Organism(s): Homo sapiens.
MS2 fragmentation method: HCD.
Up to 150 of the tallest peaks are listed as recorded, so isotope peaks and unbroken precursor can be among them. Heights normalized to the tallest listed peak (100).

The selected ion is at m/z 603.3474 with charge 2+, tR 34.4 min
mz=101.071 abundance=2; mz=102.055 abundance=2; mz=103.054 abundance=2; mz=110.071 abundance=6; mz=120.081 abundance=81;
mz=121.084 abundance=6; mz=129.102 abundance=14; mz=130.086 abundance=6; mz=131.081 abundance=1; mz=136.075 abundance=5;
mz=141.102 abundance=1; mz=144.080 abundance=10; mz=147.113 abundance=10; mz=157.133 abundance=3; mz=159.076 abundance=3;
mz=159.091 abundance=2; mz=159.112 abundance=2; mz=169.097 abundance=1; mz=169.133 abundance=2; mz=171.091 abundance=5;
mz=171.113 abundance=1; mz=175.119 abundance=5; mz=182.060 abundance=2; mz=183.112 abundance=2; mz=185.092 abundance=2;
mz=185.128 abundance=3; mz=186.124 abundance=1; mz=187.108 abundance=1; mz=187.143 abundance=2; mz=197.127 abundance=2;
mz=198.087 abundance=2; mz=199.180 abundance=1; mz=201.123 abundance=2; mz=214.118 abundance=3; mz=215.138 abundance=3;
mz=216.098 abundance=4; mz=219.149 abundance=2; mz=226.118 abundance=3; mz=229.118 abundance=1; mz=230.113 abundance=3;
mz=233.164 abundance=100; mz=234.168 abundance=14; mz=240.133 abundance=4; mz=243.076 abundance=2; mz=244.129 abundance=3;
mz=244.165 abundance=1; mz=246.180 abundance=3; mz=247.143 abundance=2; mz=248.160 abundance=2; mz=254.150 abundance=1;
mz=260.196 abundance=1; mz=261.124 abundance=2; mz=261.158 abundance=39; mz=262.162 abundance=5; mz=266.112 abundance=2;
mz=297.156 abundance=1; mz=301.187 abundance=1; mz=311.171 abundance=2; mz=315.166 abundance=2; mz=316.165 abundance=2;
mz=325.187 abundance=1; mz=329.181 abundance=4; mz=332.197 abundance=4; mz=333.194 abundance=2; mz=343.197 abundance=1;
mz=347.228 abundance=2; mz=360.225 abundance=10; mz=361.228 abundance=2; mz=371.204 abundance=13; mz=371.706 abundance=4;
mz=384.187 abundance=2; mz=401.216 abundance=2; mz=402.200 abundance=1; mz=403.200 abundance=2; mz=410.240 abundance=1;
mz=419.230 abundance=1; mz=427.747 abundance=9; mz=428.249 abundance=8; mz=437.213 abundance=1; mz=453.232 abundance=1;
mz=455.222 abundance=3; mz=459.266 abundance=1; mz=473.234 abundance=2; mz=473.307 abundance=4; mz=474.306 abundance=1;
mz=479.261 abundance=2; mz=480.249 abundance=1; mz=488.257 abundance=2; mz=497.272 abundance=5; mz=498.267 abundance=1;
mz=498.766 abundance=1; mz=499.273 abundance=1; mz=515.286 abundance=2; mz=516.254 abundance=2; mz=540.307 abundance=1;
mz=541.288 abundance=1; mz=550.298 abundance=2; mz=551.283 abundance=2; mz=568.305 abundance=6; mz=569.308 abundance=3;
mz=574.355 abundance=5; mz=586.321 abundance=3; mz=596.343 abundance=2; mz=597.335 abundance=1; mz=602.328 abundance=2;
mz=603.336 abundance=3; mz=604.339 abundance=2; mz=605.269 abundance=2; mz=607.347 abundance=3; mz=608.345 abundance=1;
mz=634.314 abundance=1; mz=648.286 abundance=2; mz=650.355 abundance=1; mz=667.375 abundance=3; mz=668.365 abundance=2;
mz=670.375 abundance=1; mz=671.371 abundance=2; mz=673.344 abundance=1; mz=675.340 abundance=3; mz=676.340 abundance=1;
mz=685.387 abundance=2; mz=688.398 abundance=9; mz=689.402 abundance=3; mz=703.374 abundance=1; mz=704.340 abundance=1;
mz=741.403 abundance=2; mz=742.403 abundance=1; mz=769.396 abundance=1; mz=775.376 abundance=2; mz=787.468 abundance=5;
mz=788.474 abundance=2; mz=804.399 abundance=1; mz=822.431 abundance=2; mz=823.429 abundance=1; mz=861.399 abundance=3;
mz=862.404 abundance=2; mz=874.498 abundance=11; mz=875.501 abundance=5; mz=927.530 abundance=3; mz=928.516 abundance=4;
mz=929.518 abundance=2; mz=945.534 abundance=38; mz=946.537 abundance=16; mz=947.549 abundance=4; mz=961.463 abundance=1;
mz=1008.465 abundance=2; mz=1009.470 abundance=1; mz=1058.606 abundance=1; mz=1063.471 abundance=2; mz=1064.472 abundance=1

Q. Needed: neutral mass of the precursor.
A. 1204.680 Da, the result of (m/z minus 1.00728) times 2.

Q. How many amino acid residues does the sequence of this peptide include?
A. Number of residues: 11.

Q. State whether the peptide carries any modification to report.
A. No, none.

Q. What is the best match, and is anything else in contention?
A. FIASVNTLVNK
Chance of being right: 99%

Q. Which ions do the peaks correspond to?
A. 147.113 is y1; 360.225 is y3; 473.307 is y4; 574.355 is y5; 688.398 is y6; 787.468 is y7; 874.498 is y8; 261.158 is b2; 332.197 is b3; 419.230 is b4; 945.534 is b9; 129.102 is y1-H2O; 130.086 is y1-NH3; 244.129 is y2-NH3; 343.197 is y3-NH3; 671.371 is y6-NH3; 401.216 is b4-H2O; 927.530 is b9-H2O; 928.516 is b9-NH3; 233.164 is a2; 131.081 is internal-AS-CO; 157.133 is internal-IA-CO; 159.076 is internal-AS; 159.112 is internal-SV-CO; 169.097 is internal-SV-H2O; 185.128 is internal-IA; 186.124 is internal-VN-CO; 187.108 is internal-SV; 187.143 is internal-TL-CO; 197.127 is internal-TL-H2O; 198.087 is internal-NT-H2O; 214.118 is internal-VN; 215.138 is internal-TL; 216.098 is internal-NT; 297.156 is internal-VNT-H2O; 311.171 is internal-NTL-H2O; 315.166 is internal-VNT; 329.181 is internal-NTL; 402.200 is internal-SVNT; 428.249 is internal-VNTL; 120.081 is imm. F; 121.084 is imm. F 13C; 234.168 is a2 13C; 262.162 is b2 13C; 361.228 is y3 13C; 474.306 is y4 13C; 689.402 is y6 13C; 788.474 is y7 13C; 875.501 is y8 13C; 929.518 is b9-NH3 13C; 946.537 is b9 13C; 947.549 is b9 13C2

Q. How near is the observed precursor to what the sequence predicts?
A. From the calculated m/z, 603.3481, an error of -1.1 ppm follows.

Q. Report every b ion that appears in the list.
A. b2, b3, b4 and b9.